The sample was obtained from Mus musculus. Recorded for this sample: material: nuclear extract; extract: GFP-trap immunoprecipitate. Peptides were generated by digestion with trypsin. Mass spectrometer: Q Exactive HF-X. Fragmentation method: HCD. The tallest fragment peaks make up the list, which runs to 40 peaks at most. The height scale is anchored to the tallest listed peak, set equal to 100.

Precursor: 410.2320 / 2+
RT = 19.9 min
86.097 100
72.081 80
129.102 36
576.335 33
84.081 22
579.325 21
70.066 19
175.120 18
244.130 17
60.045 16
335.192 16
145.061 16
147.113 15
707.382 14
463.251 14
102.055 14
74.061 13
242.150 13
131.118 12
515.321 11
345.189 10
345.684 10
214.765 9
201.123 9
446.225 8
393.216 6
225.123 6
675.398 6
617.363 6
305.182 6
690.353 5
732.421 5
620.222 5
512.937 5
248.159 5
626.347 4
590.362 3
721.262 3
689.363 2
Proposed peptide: SGVIQSTK
Confidence in the match: 99%
Runners-up: none found
Elemental formula: C34H62N10O13 | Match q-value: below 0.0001 | Species: Mus musculus | Measured neutral mass: 818.449 Da | Order not shown by the fragments: none
Matched peaks:
86.097 100 (Imm-L/I)
72.081 80 (Imm-V)
129.102 36 (y1-H2O)
576.335 33 (y5)
84.081 22 (Imm-K-NH3)
579.325 21 (?)
70.066 19 (?)
175.120 18 (?)
244.130 17 (b3)
60.045 16 (a1)
335.192 16 (y3)
145.061 16 (b2)
147.113 15 (y1)
707.382 14 (?)
463.251 14 (y4)
102.055 14 (?)
74.061 13 (Imm-T)
242.150 13 (int IQ)
131.118 12 (?)
515.321 11 (?)
345.189 10 (?)
345.684 10 (?)
214.765 9 (?)
201.123 9 (?)
446.225 8 (y4-NH3)
393.216 6 (?)
225.123 6 (?)
675.398 6 (y6)
617.363 6 (?)
305.182 6 (?)
690.353 5 (?)
732.421 5 (y7)
620.222 5 (?)
512.937 5 (?)
248.159 5 (y2)
626.347 4 (?)
590.362 3 (?)
721.262 3 (?)
689.363 2 (?)